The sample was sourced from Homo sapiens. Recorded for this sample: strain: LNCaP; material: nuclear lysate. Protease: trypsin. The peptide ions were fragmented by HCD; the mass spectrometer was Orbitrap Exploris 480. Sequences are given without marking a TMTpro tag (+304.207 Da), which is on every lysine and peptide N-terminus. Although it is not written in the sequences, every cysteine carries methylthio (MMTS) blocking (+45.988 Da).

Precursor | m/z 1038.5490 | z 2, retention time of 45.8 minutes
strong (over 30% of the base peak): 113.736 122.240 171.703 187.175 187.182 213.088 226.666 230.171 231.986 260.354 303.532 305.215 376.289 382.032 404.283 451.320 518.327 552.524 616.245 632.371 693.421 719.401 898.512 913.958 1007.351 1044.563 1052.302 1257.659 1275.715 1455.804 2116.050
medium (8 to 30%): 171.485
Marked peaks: 305.215 (intact tag); 376.289 (a1); 404.283 (b1); 451.320 (y1); 518.327 (b2); 632.371 (b3); 693.421 (y4); 719.401 (b4)
Candidate sequences:
* VNNSTPDFGFGGQK (99%)
PTMs: only the fixed ones | Formula: C80[13C]14H144N20[15N]4O28 | Matched intensity: 40% | Cleavages seen: 6 of 13 | Source protein: Far upstream element-binding protein 2 (KHSRP, Q92945) | Residues: 96-109 | Taxon: Homo sapiens | Peptide ends: one end was not made by the enzyme | Order not shown by the fragments: T5-F10, G11-Q13